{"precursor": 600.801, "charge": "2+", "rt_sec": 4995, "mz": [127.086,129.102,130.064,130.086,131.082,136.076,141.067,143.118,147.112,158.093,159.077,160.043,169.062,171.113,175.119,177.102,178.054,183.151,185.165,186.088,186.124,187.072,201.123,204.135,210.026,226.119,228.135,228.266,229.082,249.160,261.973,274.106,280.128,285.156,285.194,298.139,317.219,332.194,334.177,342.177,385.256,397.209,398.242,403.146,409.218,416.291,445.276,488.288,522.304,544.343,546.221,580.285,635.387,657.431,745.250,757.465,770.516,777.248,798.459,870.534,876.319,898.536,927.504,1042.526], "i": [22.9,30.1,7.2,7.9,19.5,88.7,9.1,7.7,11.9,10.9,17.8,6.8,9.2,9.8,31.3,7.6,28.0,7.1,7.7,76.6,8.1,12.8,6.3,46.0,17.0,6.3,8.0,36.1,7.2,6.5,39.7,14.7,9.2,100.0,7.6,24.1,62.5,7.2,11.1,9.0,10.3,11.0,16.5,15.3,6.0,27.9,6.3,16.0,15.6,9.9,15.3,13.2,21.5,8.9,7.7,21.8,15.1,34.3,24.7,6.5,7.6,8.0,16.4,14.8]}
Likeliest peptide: [Carbamidomethyl]-TDEYLIFSR (moderate)
Observed mass: 1199.587 Da
Fragment annotation: 131.082: a1, 136.076: immonium Y, 158.093: y1-NH3, 159.077: b1, 175.119: y1, 274.106: b2, 403.146: b3, 409.218: y3, 522.304: y4, 635.387: y5, 798.459: y6, 927.504: y7, 1042.526: y8

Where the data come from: Material from Temnothorax nylanderi was analysed. Protein digestion was performed with trypsin. The spectra come from Q Exactive HF, and fragmentation was by HCD.